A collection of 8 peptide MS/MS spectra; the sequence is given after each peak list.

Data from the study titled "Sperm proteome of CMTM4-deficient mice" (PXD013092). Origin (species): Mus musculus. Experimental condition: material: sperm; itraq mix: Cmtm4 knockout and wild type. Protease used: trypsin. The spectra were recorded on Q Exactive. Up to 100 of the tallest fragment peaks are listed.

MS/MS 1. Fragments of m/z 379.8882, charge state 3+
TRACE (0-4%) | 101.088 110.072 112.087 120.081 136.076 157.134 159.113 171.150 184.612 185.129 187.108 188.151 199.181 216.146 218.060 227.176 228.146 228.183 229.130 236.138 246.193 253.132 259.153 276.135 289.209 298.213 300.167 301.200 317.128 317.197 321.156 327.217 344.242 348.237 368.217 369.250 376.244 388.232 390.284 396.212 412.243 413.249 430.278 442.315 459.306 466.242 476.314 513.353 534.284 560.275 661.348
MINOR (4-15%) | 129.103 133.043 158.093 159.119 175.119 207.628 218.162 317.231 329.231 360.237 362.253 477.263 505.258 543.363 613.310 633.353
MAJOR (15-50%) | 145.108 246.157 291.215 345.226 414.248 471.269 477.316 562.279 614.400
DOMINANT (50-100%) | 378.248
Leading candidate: (itraq4)-TVC(cam)GVVSK(itraq4)
Confidence in the match: very high, 99%
Chemical formula: C43[13C]6H88N12[15N]2O14S
Species: Mus musculus
Matched peaks:
| m/z | ion |
|---|---|
| 291.215 | y1 |
| 378.248 | y2 |
| 477.316 | y3 |
| 246.157 | b1 |
| 345.226 | b2 |
| 505.258 | b3 |
| 562.279 | b4 |
| 661.348 | b5 |
| 360.237 | y2-H2O |
| 459.306 | y3-H2O |
| 327.217 | b2-H2O |
| 218.162 | a1 |
| 317.231 | a2 |
| 477.263 | a3 |
| 534.284 | a4 |
| 633.353 | a5 |
| 159.113 | internal VS-CO |
| 187.108 | internal VS |
| 218.060 | internal C(cam)G |
| 317.128 | internal VC(cam)G |
| 133.043 | immonium C(cam) |
| 145.108 | tag ion |

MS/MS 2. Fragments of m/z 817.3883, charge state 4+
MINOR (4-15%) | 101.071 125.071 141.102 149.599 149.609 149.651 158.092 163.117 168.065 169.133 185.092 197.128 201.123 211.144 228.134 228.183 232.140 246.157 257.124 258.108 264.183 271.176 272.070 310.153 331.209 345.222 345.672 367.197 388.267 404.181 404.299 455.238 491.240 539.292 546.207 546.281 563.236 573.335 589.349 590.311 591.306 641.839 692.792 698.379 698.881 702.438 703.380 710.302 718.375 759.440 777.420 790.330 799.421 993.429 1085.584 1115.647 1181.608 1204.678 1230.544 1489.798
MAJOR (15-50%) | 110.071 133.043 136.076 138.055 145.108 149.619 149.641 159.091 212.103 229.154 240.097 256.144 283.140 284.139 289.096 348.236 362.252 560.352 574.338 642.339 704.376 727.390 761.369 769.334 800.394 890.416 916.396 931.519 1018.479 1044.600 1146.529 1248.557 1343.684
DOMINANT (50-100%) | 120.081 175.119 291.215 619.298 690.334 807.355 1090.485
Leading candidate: (itraq4)-SVC(cam)QAAEQQC(cam)QSSLALLGTPWPFNC(cam)NR
Confidence in the match: very high, 99%
Chemical formula: C135[13C]3H216N41[15N]O44S3
Species: Mus musculus
Matched peaks:
| m/z | ion |
|---|---|
| 175.119 | y1 |
| 563.236 | y4 |
| 710.302 | y5 |
| 807.355 | y6 |
| 404.181 | y6++ |
| 993.429 | y7 |
| 1090.485 | y8 |
| 1248.557 | y10 |
| 232.140 | b1 |
| 331.209 | b2 |
| 491.240 | b3 |
| 619.298 | b4 |
| 690.334 | b5 |
| 761.369 | b6 |
| 890.416 | b7 |
| 1018.479 | b8 |
| 1146.529 | b9 |
| 158.092 | y1-NH3 |
| 546.207 | y4-NH3 |
| 790.330 | y6-NH3 |
| 1230.544 | y10-H2O |
| 591.306 | a4 |
| 101.071 | immonium Q |
| 120.081 | immonium F |
| 133.043 | immonium C(cam) |
| 159.091 | immonium W |
| 145.108 | tag ion |

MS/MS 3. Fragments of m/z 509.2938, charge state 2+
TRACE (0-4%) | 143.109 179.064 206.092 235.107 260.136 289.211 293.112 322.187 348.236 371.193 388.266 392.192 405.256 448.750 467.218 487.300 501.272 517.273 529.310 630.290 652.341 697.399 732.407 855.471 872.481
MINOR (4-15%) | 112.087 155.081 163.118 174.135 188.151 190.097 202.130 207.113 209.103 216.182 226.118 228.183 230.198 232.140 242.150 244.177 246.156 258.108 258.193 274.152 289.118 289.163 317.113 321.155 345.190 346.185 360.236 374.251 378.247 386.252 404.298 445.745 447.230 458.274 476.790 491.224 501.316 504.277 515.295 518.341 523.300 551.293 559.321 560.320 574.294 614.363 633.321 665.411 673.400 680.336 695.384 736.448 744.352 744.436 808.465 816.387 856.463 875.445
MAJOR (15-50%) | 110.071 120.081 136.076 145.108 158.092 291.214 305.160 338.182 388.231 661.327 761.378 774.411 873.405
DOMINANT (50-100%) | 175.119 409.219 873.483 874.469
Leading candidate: (itraq4)-EALISQGR
Confidence in the match: very high, 98%
Chemical formula: C40[13C]3H76N13[15N]O14
Species: Mus musculus
Matched peaks:
| m/z | ion |
|---|---|
| 175.119 | y1 |
| 232.140 | y2 |
| 447.230 | y4 |
| 560.320 | y5 |
| 673.400 | y6 |
| 744.436 | y7 |
| 274.152 | b1 |
| 345.190 | b2 |
| 458.274 | b3 |
| 158.092 | y1-NH3 |
| 246.156 | a1 |
| 112.087 | immonium R-NH3 |
| 145.108 | tag ion |

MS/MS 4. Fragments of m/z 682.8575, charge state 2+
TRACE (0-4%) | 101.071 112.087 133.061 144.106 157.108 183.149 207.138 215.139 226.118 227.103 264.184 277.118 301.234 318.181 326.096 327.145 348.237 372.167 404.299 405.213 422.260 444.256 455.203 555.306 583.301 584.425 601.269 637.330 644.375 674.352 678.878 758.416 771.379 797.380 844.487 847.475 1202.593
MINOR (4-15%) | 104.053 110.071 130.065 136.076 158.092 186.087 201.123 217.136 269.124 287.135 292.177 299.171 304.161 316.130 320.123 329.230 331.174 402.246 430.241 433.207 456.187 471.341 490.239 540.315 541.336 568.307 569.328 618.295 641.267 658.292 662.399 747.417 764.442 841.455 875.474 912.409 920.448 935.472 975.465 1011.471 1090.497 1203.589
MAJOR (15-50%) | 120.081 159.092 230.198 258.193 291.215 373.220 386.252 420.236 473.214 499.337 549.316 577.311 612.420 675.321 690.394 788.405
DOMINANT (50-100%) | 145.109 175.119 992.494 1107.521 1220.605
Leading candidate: (itraq4)-LDGFLGQWER
Confidence in the match: very high, 99%
Chemical formula: C60[13C]3H93N16[15N]O17
Species: Mus musculus
Matched peaks:
| m/z | ion |
|---|---|
| 175.119 | y1 |
| 304.161 | y2 |
| 490.239 | y3 |
| 618.295 | y4 |
| 675.321 | y5 |
| 788.405 | y6 |
| 935.472 | y7 |
| 992.494 | y8 |
| 1107.521 | y9 |
| 258.193 | b1 |
| 373.220 | b2 |
| 430.241 | b3 |
| 577.311 | b4 |
| 690.394 | b5 |
| 747.417 | b6 |
| 875.474 | b7 |
| 157.108 | y1-H2O |
| 158.092 | y1-NH3 |
| 287.135 | y2-NH3 |
| 473.214 | y3-NH3 |
| 601.269 | y4-NH3 |
| 658.292 | y5-NH3 |
| 771.379 | y6-NH3 |
| 975.465 | y8-NH3 |
| 1090.497 | y9-NH3 |
| 230.198 | a1 |
| 402.246 | a3 |
| 549.316 | a4 |
| 662.399 | a5 |
| 847.475 | a7 |
| 186.087 | internal GQ |
| 299.171 | internal LGQ |
| 316.130 | internal WE |
| 318.181 | internal GFL |
| 320.123 | internal DGF |
| 372.167 | internal GQW |
| 433.207 | internal DGFL |
| 101.071 | immonium Q |
| 112.087 | immonium R-NH3 |
| 120.081 | immonium F |
| 159.092 | immonium W |
| 145.109 | tag ion |

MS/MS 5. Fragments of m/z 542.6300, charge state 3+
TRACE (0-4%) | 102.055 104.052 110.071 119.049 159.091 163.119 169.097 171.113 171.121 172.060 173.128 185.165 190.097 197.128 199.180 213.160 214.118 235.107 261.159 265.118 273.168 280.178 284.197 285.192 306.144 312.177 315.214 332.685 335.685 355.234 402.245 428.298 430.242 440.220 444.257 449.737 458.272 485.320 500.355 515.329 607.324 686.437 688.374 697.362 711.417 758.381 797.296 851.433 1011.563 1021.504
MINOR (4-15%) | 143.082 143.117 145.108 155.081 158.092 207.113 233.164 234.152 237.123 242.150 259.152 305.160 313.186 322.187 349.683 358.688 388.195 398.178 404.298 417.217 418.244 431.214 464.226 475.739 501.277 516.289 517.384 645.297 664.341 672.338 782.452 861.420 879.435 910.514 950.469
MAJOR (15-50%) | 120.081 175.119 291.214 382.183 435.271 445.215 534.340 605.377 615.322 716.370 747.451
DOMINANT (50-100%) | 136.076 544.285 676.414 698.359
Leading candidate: (itraq4)-NEGVATYAAAVLFR
Confidence in the match: very high, 99%
Chemical formula: C71[13C]3H116N19[15N]O21
Species: Mus musculus
Matched peaks:
| m/z | ion |
|---|---|
| 175.119 | y1 |
| 322.187 | y2 |
| 435.271 | y3 |
| 534.340 | y4 |
| 605.377 | y5 |
| 676.414 | y6 |
| 747.451 | y7 |
| 910.514 | y8 |
| 1011.563 | y9 |
| 259.152 | b1 |
| 388.195 | b2 |
| 445.215 | b3 |
| 544.285 | b4 |
| 615.322 | b5 |
| 716.370 | b6 |
| 879.435 | b7 |
| 950.469 | b8 |
| 1021.504 | b9 |
| 158.092 | y1-NH3 |
| 305.160 | y2-NH3 |
| 418.244 | y3-NH3 |
| 698.359 | b6-H2O |
| 861.420 | b7-H2O |
| 417.217 | a3 |
| 516.289 | a4 |
| 688.374 | a6 |
| 851.433 | a7 |
| 143.082 | internal AA |
| 143.117 | internal VA-CO |
| 171.113 | internal VA |
| 185.165 | internal VL-CO |
| 207.113 | internal YA-CO |
| 213.160 | internal VL |
| 214.118 | internal AAA |
| 233.164 | internal LF-CO |
| 235.107 | internal YA |
| 237.123 | internal TY-CO |
| 242.150 | internal AAV |
| 261.159 | internal LF |
| 265.118 | internal TY |
| 284.197 | internal AVL |
| 306.144 | internal YAA |
| 313.186 | internal AAAV |
| 355.234 | internal AAVL |
| 102.055 | immonium E |
| 120.081 | immonium F |
| 136.076 | immonium Y |
| 145.108 | tag ion |

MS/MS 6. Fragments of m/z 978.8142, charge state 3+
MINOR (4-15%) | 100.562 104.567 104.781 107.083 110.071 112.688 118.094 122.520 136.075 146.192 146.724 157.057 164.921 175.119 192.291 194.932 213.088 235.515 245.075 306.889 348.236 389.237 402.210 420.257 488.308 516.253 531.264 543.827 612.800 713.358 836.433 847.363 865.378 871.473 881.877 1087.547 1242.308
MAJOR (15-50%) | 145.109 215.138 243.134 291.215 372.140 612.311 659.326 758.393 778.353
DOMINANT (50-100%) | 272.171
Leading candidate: (itraq4)-SGNQQVLTDVQNLVDESSYTPQDPR
Confidence in the match: high, 90%
Chemical formula: C120[13C]3H196N35[15N]O47
Species: Mus musculus
Matched peaks:
| m/z | ion |
|---|---|
| 175.119 | y1 |
| 272.171 | y2 |
| 612.311 | y5 |
| 713.358 | y6 |
| 531.264 | b4 |
| 659.326 | b5 |
| 758.393 | b6 |
| 871.473 | b7 |
| 1087.547 | b9 |
| 136.075 | immonium Y |
| 145.109 | tag ion |

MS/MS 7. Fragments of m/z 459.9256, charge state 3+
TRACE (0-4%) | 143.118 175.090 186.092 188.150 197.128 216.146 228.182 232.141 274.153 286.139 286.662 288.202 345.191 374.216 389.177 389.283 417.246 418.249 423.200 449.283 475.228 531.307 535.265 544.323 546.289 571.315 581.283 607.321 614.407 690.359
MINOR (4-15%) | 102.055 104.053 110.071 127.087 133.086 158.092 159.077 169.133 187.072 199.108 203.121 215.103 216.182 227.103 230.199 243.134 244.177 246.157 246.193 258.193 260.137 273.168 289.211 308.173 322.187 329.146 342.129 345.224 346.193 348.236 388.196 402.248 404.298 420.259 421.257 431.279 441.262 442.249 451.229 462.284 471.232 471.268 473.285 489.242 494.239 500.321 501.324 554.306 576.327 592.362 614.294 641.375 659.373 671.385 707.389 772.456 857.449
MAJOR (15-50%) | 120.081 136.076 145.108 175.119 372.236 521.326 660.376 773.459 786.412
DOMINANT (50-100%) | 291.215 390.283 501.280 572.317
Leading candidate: (itraq4)-VQEAVDAMVK(itraq4)
Confidence in the match: very high, 99%
Chemical formula: C54[13C]6H104N14[15N]2O18S
Species: Mus musculus
Matched peaks:
| m/z | ion |
|---|---|
| 291.215 | y1 |
| 390.283 | y2 |
| 521.326 | y3 |
| 592.362 | y4 |
| 707.389 | y5 |
| 244.177 | b1 |
| 372.236 | b2 |
| 501.280 | b3 |
| 572.317 | b4 |
| 671.385 | b5 |
| 786.412 | b6 |
| 857.449 | b7 |
| 690.359 | y5-NH3 |
| 345.191 | y5-H2O++ |
| 554.306 | b4-H2O |
| 216.182 | a1 |
| 473.285 | a3 |
| 544.323 | a4 |
| 159.077 | internal DA-CO |
| 187.072 | internal DA |
| 215.103 | internal VD |
| 286.139 | internal AVD |
| 329.146 | internal QEA |
| 102.055 | immonium E |
| 104.053 | immonium M |
| 145.108 | tag ion |

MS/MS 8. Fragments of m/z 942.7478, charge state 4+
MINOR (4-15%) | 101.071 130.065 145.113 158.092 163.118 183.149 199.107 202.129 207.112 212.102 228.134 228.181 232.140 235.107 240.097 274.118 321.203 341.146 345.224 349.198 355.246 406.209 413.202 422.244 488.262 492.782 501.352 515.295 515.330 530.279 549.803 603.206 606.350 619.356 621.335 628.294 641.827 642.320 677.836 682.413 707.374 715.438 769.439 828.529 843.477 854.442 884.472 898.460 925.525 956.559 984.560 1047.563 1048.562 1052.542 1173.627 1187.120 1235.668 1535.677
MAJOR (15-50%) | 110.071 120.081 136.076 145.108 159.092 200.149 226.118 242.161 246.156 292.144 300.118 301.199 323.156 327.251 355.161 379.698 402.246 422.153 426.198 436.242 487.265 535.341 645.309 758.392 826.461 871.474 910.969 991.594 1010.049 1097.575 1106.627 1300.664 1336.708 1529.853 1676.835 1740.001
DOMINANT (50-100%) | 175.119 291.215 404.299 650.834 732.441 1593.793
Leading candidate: (itraq4)-NRDDLLLNSDIFWK(itraq4)PQEAVQGDVGSFMIK(itraq4)
Confidence in the match: very high, 99%
Chemical formula: C161[13C]9H267N42[15N]3O49S
Species: Mus musculus
Matched peaks:
| m/z | ion |
|---|---|
| 291.215 | y1 |
| 404.299 | y2 |
| 535.341 | y3 |
| 682.413 | y4 |
| 769.439 | y5 |
| 826.461 | y6 |
| 925.525 | y7 |
| 1097.575 | y9 |
| 530.279 | b3 |
| 645.309 | b4 |
| 323.156 | b4++ |
| 758.392 | b5 |
| 379.698 | b5++ |
| 871.474 | b6 |
| 436.242 | b6++ |
| 984.560 | b7 |
| 492.782 | b7++ |
| 549.803 | b8++ |
| 1300.664 | b10 |
| 650.834 | b10++ |
| 707.374 | b11++ |
| 1010.049 | b14++ |
| 1187.120 | b17++ |
| 854.442 | b6-NH3 |
| 641.827 | b10-H2O++ |
| 642.320 | b10-NH3++ |
| 843.477 | a6 |
| 956.559 | a7 |
| 355.161 | internal PQE |
| 426.198 | internal PQEA |
| 606.350 | internal FWK(itraq4) |
| 101.071 | immonium Q |
| 120.081 | immonium F |
| 159.092 | immonium W |
| 145.108 | tag ion |